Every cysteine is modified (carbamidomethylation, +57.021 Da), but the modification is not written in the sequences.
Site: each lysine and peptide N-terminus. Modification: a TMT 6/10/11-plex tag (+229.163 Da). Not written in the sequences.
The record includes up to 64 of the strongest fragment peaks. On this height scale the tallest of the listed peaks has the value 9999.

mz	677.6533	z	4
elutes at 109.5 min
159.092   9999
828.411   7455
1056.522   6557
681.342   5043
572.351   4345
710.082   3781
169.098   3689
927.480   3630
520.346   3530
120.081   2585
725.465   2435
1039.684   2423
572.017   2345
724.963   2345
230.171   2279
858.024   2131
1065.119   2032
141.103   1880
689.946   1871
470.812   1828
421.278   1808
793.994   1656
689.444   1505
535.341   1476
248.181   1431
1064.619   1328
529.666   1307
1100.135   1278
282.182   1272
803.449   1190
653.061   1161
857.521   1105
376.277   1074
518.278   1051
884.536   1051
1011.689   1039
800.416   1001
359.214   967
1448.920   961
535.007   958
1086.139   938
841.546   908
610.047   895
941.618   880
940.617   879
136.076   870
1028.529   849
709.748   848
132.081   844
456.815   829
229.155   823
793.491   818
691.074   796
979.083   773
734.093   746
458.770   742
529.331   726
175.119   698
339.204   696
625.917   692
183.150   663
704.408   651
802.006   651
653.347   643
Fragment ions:
ion	m/z
y_2+ +LP	229.155
b_5+	841.546
b_5++	421.278
b_6+ +V	940.617
b_6++	470.812
b_7+ +V	1039.684
b_7++	520.346
b_10++ +PIQ	689.444
b_11+ +A	1448.920
b_11++	724.963
b_12++ +H	793.491
b_12+++	529.331
b_13++ +Q	857.521
b_13+++	572.017
b_17+++	709.748
y_3-H2O+	282.182
a_7+	1011.689
intact tag	230.171
b_12+++ M+1	529.666
b_13+++ M+1	572.351
b_10++ M+1	689.946
b_11++ M+1	725.465
b_13++ M+1	858.024
b_6+ M+1	941.618
Candidate peptides:
  RLTIQVVPIQAHQIENGALPALP [90%]
Molecular formula: C120[13C]4H208N33[15N]O33 | Bonds covered: 9 of 22 | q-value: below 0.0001 | From protein: Isoform 2 of Glial fibrillary acidic protein (Gfap, P03995-2)

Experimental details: Organism(s): Mus musculus. Sample details: material: spinal cord, Triton X-100 insoluble fraction; extract: 0.5% Triton X-100 insoluble fraction. The proteins were cleaved with trypsin. These spectra were measured on Orbitrap Fusion Lumos.